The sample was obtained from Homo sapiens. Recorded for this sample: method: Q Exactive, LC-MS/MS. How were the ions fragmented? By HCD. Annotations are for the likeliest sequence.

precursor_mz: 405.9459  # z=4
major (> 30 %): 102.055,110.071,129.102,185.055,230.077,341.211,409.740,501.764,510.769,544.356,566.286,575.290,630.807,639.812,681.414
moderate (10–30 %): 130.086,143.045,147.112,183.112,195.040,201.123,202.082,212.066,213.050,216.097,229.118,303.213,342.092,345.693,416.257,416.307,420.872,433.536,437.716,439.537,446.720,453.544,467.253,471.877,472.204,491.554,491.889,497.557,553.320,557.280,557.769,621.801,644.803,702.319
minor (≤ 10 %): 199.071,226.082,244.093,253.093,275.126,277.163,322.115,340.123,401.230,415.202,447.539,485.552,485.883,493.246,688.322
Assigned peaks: y1 at 147.112; y2 at 303.213; y4 at 544.356; y5 at 681.414; y5(2+) at 341.211; y6(2+) at 409.740; y7(2+) at 467.253; y8(2+) at 510.769; y9(2+) at 575.290; y10(2+) at 639.812; b2 at 229.118; b4 at 472.204; y1-H2O at 129.102; y1-NH3 at 130.086; y6-NH3(2+) at 401.230; y8-H2O(2+) at 501.764; y9-H2O(2+) at 566.286; y10-H2O(2+) at 630.807; y11-NH3(2+) at 688.322; a2 at 201.123; int. DN-CO at 202.082; int. NE-CO at 216.097; int. NE-H2O at 226.082; int. DN at 230.077; int. NE at 244.093; int. DH at 253.093; int. HH at 275.126; int. SDH-H2O at 322.115; int. SDH at 340.123; Imm-E at 102.055; Imm-H at 110.071
Interpretation: LDNEESDHHQLRK
Certainty: fairly high
Competing matches: none
Elemental formula: C66H105N23O25; Theoretical neutral mass: 1619.7652 Da; Matched intensity: 66%; From protein: Asialoglycoprotein receptor 1 (ASGR1, P07306); Location: 11-23; Organism: Homo sapiens; Order taken from the database: L1-D2, Q10-L11